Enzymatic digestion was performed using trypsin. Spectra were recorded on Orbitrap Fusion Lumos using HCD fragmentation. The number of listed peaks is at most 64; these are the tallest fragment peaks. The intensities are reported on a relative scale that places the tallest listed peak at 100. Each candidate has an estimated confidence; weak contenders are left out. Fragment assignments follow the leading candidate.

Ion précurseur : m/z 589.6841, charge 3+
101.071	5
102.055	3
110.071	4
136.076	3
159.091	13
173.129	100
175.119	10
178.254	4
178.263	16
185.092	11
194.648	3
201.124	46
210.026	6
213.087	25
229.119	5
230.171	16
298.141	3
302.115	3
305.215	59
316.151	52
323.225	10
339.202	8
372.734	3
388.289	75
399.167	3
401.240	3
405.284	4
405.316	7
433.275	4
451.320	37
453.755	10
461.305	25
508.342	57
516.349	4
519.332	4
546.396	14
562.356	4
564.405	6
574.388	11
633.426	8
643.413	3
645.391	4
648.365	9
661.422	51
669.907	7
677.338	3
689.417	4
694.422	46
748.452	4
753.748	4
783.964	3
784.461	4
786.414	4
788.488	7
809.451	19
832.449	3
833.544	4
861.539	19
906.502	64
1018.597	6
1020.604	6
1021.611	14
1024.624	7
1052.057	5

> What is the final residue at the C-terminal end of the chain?
Lysine [K].

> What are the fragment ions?
y1 +K[+304.2071]	451.32
y2 +G	508.34
y3 +W	694.42
y4 +D	809.45
y5 +P	906.50
y5++	453.76
y6++ +K[+304.2071]	669.91
y8++ +DL	783.96
b2 +TV	201.12
b3 +D	316.15
b5 +LK[+304.2071]	861.54
y3-NH3++	339.20
b3-H2O	298.14
a2	173.13
a5	833.54
PD-CO internal	185.09
PD internal	213.09
DL internal	229.12
DW internal	302.12
PDW internal	399.17
LK[+304.2071] internal	546.40
K[+304.2071]PD internal	645.39
DLK[+304.2071] internal	661.42
W immonium	159.09
cleaved tag	305.22
y8++ iso1	784.46

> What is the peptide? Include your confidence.
TVDLK[+304.2071]PDWGK[+304.2071] (prob. 99%)